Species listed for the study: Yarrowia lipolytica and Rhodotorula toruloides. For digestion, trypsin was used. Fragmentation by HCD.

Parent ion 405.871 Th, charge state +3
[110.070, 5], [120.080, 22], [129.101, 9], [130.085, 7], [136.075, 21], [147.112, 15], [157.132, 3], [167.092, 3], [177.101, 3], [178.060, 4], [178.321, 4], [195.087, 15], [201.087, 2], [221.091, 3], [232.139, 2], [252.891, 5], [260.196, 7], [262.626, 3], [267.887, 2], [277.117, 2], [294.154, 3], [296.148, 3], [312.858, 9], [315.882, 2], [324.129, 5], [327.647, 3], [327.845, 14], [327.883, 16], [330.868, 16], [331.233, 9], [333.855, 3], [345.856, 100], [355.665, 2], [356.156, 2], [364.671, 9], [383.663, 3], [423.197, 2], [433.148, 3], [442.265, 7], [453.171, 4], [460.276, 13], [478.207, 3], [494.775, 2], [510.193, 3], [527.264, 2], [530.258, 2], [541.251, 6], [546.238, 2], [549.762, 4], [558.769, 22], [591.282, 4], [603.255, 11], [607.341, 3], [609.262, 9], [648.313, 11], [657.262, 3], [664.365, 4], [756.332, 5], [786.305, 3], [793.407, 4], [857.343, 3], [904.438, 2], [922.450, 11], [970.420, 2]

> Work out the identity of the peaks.
147.11 (y1); 260.20 (y2); 331.23 (y3); 460.28 (y4); 607.34 (y5); 664.37 (y6); 793.41 (y7); 922.45 (y8); 530.26 (y9++); 558.77 (y10++); 294.15 (b3); 423.20 (b4); 609.26 (b6); 756.33 (b7); 130.09 (y1-NH3); 442.27 (y4-H2O); 904.44 (y8-H2O); 549.76 (y10-H2O++); 129.10 (a2); 324.13 (GHE internal); 453.17 (GHEE internal); 110.07 (imm(H)); 120.08 (imm(F))

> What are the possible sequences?
VGHEEGFEALK
Match confidence: 99%

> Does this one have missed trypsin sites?
No, none.